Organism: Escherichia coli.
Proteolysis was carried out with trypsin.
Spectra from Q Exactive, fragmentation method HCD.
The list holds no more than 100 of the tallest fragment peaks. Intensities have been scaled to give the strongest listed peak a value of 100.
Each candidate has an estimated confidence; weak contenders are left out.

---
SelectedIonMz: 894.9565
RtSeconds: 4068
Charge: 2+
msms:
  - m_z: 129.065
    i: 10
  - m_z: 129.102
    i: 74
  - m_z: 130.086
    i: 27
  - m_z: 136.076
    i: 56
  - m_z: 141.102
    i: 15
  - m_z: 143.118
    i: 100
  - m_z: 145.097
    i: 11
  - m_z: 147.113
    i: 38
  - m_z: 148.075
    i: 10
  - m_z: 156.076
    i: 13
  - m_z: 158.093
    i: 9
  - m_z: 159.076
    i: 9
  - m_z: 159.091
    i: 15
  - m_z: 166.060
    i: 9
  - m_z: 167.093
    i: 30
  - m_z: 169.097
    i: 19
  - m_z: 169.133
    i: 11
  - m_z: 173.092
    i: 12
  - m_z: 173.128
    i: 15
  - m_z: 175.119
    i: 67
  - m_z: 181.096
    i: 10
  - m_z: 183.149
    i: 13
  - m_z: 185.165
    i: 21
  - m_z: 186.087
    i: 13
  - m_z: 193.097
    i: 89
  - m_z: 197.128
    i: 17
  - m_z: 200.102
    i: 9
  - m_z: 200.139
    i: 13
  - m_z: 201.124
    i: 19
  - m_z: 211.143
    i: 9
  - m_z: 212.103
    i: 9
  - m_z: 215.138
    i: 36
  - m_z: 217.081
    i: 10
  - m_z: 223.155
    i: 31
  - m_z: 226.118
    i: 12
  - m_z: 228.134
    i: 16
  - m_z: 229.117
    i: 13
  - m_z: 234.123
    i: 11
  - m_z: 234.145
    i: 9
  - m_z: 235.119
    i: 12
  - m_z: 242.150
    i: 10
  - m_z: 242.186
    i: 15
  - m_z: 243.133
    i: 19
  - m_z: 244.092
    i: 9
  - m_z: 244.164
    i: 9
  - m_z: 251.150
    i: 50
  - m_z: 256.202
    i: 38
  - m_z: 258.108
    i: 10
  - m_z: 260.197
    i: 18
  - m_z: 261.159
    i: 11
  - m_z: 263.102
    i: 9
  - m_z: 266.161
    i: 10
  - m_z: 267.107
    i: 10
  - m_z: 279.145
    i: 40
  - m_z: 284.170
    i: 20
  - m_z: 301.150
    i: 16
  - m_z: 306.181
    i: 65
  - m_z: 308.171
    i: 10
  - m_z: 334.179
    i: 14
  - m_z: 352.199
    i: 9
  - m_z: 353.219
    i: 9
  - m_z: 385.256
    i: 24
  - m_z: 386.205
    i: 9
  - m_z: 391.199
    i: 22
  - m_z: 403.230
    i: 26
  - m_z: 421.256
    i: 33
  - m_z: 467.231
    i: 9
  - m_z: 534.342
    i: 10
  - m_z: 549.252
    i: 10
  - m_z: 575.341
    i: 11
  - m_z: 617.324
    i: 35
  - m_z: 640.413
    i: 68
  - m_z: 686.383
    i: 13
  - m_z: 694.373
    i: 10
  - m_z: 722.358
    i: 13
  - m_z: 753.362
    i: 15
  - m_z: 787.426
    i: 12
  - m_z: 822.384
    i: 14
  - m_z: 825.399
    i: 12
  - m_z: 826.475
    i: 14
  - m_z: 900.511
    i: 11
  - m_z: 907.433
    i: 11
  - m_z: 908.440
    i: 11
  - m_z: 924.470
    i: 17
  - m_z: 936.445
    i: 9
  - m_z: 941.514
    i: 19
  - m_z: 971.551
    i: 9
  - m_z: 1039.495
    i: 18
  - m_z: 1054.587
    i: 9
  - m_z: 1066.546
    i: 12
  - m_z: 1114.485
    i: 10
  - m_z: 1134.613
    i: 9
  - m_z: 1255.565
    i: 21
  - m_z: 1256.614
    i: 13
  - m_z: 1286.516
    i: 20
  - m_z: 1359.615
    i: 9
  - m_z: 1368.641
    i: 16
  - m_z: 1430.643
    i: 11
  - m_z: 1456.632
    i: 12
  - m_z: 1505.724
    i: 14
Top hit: (cam)-IIHLTDDSFDTDVLK
Certainty: fair
Runners-up: none
Neutral mass: 1787.898 Da
Assigned peaks:
| m/z | ion |
|---|---|
| 147.11 | y1 |
| 260.20 | y2 |
| 575.34 | y5 |
| 924.47 | y8 |
| 1039.50 | y9 |
| 1255.57 | y11 |
| 1505.72 | y13 |
| 753.36 | y13(2+) |
| 421.26 | b3 |
| 534.34 | b4 |
| 1430.64 | b12 |
| 129.10 | y1-H2O |
| 130.09 | y1-NH3 |
| 242.19 | y2-H2O |
| 143.12 | a1 |
| 256.20 | a2 |
| 352.20 | internal-HLT |